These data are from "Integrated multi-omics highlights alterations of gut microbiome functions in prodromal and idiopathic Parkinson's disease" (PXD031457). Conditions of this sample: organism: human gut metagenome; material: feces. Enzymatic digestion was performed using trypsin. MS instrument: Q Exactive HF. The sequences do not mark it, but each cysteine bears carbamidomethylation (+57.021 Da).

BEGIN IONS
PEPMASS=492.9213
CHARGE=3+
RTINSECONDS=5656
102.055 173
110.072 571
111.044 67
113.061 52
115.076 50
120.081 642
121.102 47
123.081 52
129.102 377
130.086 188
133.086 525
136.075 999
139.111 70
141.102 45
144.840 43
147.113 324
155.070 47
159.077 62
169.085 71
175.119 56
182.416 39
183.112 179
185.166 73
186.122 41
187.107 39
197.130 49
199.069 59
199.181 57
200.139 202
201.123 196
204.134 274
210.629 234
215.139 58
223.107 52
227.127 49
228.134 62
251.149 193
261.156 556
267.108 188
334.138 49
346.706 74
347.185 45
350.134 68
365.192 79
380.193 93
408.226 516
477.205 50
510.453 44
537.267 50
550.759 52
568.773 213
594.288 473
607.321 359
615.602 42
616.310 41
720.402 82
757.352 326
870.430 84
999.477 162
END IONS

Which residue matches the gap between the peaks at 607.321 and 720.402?
Taking the difference yields 113.081, in agreement with leucine or isoleucine (L/I), residue mass 113.084.

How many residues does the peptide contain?
Residues: 13.

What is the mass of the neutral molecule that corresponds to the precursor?
With 1.00728 as the proton mass, (m/z − 1.00728) × 3 = 1475.742 Da.

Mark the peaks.
136.075: Imm-Y; 120.081: Imm-F; 110.072: Imm-H; 261.156: y3; 408.226: y4; 594.288: y6; 129.102: y1-H2O; 607.321: b5; 757.352: y7; 147.113: y1; 204.134: y2; 568.773: y10^2; 200.139: a2; 251.149: int. LH; 130.086: y1-NH3; 267.108: int. HE; 102.055: Imm-E; 999.477: y9; 380.193: int. LHE; 870.430: y8; 720.402: b6; 365.192: int. NLH; 350.134: int. YGE; 228.134: b2; 537.267: y5; 334.138: int. GEF; 186.122: y2-H2O; 616.310: y11-H2O^2; 187.107: y2-NH3

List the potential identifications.
LNLHEIYGEFGGK, probability 99%

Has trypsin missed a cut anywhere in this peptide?
Zero missed sites.